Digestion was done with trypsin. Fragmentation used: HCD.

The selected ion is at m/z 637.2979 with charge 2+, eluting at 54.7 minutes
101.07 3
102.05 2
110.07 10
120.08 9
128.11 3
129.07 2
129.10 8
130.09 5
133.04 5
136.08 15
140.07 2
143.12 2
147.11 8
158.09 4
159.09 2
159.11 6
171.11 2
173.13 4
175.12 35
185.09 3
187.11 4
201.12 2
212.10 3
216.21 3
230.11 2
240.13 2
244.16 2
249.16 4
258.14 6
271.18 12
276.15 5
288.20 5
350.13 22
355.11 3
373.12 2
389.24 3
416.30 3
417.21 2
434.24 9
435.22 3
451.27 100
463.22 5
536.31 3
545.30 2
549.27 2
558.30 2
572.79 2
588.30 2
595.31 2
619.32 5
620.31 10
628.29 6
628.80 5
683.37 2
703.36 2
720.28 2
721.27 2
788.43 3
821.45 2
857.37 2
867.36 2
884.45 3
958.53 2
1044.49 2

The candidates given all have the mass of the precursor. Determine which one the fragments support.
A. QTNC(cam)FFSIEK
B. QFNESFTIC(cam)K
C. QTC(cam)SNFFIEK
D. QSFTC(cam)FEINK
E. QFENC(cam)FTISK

Answer: C, QTC(cam)SNFFIEK.

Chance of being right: 0.99
Assigned peaks: immonium F (120.08), y1 (147.11), y1-H2O (129.10), precursor-H2O^2 (628.29), y2-H2O (258.14), y2 (276.15), immonium C(cam) (133.04), y1-NH3 (130.09), y7 (884.45), a1 (101.07), y3 (389.24), b2-H2O (212.10), y4 (536.31), y8 (1044.49), b6-H2O (720.28), immonium E (102.05), y5 (683.37), b6-NH3 (721.27), b2 (230.11), b3-NH3 (373.12)